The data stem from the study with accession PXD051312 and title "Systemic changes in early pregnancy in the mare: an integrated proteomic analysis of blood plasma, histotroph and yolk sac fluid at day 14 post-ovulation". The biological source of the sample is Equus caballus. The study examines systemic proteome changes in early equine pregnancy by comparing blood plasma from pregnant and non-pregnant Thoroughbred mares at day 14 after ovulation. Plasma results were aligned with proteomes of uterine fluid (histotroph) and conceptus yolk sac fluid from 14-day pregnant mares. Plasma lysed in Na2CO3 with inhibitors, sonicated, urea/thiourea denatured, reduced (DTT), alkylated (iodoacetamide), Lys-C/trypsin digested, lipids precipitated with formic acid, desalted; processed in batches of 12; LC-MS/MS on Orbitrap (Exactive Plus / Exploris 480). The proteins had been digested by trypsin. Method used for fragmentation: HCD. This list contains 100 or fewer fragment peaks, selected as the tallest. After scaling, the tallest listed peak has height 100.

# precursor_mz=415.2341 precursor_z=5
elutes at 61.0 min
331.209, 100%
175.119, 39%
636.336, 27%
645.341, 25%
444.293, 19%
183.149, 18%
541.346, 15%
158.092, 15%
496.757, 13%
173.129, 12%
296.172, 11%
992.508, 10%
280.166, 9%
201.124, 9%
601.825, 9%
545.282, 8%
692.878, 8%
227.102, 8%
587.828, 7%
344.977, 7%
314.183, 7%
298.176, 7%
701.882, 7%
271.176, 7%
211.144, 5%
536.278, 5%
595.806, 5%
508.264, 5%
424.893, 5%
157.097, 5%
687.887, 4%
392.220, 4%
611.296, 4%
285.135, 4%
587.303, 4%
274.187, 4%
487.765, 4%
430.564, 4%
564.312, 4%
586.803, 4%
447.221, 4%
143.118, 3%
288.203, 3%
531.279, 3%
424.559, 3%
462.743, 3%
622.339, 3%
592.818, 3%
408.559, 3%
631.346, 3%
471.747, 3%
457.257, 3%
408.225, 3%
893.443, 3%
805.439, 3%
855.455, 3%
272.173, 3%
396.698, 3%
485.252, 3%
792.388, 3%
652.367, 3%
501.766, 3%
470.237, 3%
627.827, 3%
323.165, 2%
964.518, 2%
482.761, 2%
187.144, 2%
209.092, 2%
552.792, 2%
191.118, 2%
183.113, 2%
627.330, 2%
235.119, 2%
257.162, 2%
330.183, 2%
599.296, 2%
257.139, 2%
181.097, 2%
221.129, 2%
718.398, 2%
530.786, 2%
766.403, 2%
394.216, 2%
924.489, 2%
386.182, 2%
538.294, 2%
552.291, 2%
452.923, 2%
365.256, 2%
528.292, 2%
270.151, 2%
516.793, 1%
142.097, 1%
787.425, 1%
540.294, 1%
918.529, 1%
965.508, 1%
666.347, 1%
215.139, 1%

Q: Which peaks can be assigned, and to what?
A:
internal GV 157.097
y1-NH3 158.092
a2 173.129
y1 175.119
b2-H2O 183.113
internal PL-CO 183.149
b2 201.124
internal EP-H2O 209.092
internal PL 211.144
internal EP 227.102
internal HP 235.119
internal FH-CO 257.139
y2-NH3 257.162
y5^2 271.176
y2 274.187
internal PLS-H2O 280.166
internal FH 285.135
internal PLS 298.176
y3-NH3 314.183
b3-H2O 330.183
y3 331.209
internal TFH 386.182
b12^3 430.564
y4 444.293
a4 457.257
b4 485.252
b9^2 496.757
b10-H2O^2 536.278
y5 541.346
b10^2 545.282
b11-H2O^2 592.818
b5 599.296
b11^2 601.825
b12-H2O^2 636.336
b12^2 645.341
b13-H2O^2 692.878
b13^2 701.882
b14^2 766.403
b8 855.455
a9 964.518
b9 992.508

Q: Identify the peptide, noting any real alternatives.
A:
- VTFHNKGAHPLSIEPIGVR [high]

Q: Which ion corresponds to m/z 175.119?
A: Identity of m/z 175.119: y1 - the last residue (R), charge 1+.